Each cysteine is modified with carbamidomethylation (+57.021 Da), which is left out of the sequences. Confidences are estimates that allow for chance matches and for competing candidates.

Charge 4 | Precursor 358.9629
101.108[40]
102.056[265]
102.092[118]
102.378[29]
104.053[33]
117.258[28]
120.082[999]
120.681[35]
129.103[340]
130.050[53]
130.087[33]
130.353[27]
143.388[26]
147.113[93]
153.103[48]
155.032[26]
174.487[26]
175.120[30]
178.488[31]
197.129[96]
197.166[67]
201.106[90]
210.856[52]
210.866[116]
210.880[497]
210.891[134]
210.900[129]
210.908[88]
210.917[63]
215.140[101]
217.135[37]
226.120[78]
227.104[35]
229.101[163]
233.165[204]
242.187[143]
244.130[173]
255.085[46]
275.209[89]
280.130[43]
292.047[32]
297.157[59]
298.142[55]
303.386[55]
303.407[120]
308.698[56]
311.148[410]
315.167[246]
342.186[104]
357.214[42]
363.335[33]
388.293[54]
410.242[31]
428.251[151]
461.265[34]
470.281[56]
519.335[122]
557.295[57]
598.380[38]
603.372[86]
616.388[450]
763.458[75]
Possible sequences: {"KDALELFPMLKK": "very high, 99%"}
Mods: none
Formula: C67H113N15O17S
Monoisotopic mass: 1431.8160 Da
Mass error: +4.6 ppm
Share of listed intensity explained: 58%
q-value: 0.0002
Protein match: Glycerol-3-phosphate dehydrogenase (Gpo1, Q7K569)
Position in protein: 192-203
Species: Drosophila melanogaster
Observed mass: 1431.822 Da
Order not fixed by the main ion series: K1-D2
Marked peaks:
101.108[40] [a1]
102.056[265] [immonium E]
102.092[118] [?]
102.378[29] [?]
104.053[33] [immonium M]
117.258[28] [?]
120.082[999] [immonium F]
120.681[35] [?]
129.103[340] [y1-H2O]
130.050[53] [?]
130.087[33] [y1-NH3]
130.353[27] [?]
143.388[26] [?]
147.113[93] [y1]
153.103[48] [?]
155.032[26] [?]
174.487[26] [?]
175.120[30] [?]
178.488[31] [?]
197.129[96] [?]
197.166[67] [?]
201.106[90] [internal PM-CO]
210.856[52] [?]
210.866[116] [?]
210.880[497] [?]
210.891[134] [?]
210.900[129] [?]
210.908[88] [?]
210.917[63] [?]
215.140[101] [?]
217.135[37] [?]
226.120[78] [b2-H2O]
227.104[35] [b2-NH3]
229.101[163] [internal PM]
233.165[204] [?]
242.187[143] [internal LK]
244.130[173] [b2]
255.085[46] [?]
275.209[89] [y2]
280.130[43] [?]
292.047[32] [?]
297.157[59] [b3-H2O]
298.142[55] [b3-NH3]
303.386[55] [?]
303.407[120] [?]
308.698[56] [y5++]
311.148[410] [?]
315.167[246] [b3]
342.186[104] [internal PML]
357.214[42] [?]
363.335[33] [?]
388.293[54] [y3]
410.242[31] [b4-H2O]
428.251[151] [b4]
461.265[34] [?]
470.281[56] [internal PMLK]
519.335[122] [y4]
557.295[57] [b5]
598.380[38] [?]
603.372[86] [?]
616.388[450] [y5]
763.458[75] [y6]

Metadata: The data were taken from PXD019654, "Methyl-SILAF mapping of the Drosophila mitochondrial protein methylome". The sample comes from Drosophila melanogaster. The peptides come from proteins digested with trypsin. Fragmented by HCD.